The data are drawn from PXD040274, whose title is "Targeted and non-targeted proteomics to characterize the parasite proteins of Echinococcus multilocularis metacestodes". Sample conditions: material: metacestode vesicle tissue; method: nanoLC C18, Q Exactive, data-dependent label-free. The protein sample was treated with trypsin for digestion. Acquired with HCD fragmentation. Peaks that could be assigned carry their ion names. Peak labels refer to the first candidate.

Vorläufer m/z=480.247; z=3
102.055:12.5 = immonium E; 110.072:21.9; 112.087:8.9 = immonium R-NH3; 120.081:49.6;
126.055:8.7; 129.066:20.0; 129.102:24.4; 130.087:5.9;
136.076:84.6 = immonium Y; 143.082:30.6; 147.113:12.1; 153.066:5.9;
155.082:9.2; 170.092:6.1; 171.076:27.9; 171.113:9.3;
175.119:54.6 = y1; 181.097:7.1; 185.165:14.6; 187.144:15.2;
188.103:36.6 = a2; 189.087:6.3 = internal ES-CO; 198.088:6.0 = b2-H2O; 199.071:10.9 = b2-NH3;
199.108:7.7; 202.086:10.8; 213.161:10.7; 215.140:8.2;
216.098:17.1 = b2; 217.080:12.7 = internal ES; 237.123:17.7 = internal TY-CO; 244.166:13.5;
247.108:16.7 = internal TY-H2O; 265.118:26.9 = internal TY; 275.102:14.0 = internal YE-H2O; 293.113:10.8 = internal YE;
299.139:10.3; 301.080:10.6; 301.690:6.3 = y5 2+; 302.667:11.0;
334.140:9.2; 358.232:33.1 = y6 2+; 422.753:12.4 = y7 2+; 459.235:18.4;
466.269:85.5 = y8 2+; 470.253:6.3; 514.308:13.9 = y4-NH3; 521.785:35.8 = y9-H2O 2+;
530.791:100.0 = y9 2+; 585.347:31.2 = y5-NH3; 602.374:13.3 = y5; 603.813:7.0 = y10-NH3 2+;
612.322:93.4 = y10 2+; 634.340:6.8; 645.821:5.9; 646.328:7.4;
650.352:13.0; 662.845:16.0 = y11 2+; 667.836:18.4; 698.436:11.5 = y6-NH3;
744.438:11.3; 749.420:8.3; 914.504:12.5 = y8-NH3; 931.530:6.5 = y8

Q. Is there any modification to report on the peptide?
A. No, none to report.

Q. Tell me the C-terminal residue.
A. The residue is arginine (R).

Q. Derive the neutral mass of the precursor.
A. The m/z less the proton mass (1.00728), all multiplied by 3, is 1437.719 Da.

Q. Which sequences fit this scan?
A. NTYESEIASLRR - 99%